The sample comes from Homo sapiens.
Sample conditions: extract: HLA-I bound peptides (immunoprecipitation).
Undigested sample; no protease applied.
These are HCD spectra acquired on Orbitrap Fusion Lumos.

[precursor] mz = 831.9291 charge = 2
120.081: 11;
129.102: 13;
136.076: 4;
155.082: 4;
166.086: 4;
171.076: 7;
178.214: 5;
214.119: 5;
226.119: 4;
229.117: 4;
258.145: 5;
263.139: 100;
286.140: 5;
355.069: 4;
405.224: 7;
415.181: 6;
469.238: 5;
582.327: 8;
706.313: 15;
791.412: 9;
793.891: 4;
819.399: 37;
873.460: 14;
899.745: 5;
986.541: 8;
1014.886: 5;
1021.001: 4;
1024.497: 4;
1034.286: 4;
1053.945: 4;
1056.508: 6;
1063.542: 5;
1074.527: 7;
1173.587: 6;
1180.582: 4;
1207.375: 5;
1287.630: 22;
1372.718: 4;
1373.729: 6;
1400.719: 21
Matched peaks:
- 166.086: y1 +F
- 263.139: y2 +P
- 286.140: b3 +DGI
- 415.181: b4 +E
- 706.313: b7 +PGH
- 819.399: b8 +I
- 1074.527: b11 +PGT
- 1173.587: b12 +V
- 1287.630: b13 +N
- 1400.719: b14 +I
- 1056.508: b11-H2O
- 258.145: a3
- 1372.718: a14
- 155.082: int. PG
- 214.119: int. VN
- 405.224: int. PGHI
- 469.238: int. PGTVN
- 582.327: int. PGTVNI
- 120.081: Imm-F
- 1373.729: a14 isotope
Peptide: DGIEPGHIPGTVNIPF (prob. 99%)
Formula: C76H115N19O23
Mass error: +1.4 ppm
Matched intensity: 71%
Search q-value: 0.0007
Protein's organism: Homo sapiens
Measured neutral mass: 1661.844 Da
Residues the ladder does not order: D1-I3, P5-H7, P9-T11